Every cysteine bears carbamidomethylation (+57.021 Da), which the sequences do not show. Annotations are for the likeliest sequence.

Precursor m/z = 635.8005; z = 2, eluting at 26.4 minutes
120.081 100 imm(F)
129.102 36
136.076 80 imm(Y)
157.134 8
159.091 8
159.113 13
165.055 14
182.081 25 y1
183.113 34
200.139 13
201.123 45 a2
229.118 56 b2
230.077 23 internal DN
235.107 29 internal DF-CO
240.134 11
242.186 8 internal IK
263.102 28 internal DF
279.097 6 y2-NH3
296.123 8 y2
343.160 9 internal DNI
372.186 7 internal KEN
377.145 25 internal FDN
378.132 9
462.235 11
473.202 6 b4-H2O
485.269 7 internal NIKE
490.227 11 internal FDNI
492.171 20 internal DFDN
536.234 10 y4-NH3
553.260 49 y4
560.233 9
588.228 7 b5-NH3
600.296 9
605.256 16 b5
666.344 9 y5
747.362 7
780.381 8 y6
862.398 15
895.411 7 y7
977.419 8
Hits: {"IDFDNIKENY": 0.99}
Modified residues: none
Elemental formula: C57H83N13O20
Precursor error: -1.0 ppm
Explained intensity: 75%
Cleavages seen: 7 of 9
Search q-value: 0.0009
From protein: Single-stranded nucleic acid-binding protein (SBP1, P10080)
Species: Saccharomyces cerevisiae
Specificity: one end was not made by the enzyme
Stretches of unproven order: I1-D2, K7-E8

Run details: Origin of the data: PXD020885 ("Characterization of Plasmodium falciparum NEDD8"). The sample was sourced from Saccharomyces cerevisiae. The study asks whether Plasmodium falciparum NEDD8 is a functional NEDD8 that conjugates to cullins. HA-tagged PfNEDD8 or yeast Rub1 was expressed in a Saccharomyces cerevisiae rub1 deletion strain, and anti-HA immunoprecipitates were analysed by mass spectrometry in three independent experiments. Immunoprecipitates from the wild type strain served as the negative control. The digest was prepared with trypsin. Acquisition details: instrument Q Exactive HF, fragmentation HCD.